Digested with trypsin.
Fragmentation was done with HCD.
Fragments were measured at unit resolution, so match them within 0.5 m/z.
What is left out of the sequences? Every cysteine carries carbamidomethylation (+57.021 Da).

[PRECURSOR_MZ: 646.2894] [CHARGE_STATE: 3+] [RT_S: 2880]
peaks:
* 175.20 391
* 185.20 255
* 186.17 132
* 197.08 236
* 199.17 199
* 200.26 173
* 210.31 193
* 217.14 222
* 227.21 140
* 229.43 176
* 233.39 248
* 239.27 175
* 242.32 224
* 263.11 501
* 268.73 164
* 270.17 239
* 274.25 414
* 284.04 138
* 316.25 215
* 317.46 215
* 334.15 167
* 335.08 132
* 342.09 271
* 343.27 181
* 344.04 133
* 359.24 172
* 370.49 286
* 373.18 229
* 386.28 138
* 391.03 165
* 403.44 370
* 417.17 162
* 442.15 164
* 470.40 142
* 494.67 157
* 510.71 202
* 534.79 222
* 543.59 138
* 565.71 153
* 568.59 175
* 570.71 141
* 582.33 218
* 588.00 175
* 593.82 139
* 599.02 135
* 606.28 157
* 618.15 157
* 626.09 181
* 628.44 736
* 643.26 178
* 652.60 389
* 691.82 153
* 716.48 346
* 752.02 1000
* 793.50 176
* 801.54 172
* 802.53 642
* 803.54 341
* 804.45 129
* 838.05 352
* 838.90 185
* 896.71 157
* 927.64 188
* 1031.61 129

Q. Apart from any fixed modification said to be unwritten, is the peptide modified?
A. Yes: oxidation on M1.

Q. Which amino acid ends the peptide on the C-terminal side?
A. R, arginine.

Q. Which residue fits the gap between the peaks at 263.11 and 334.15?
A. The gap is 71.04, which matches alanine (A), residue mass 71.04.

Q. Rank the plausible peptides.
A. M[Oxidation]DATAQELEEERDEVR (0.99)

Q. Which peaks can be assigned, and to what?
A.
175.20  y1
274.25  y2
403.44  y3
588.00  y9++
652.60  y10++
716.48  y11++
752.02  y12++
802.53  y13++
838.05  y14++
263.11  b2
334.15  b3
386.28  y3-NH3
417.17  b4-H2O
606.28  a6

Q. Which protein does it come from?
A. Malate dehydrogenase (mdh, Q9RXI8), residues 309 to 324.

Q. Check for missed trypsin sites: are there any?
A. 1 missed: after R12.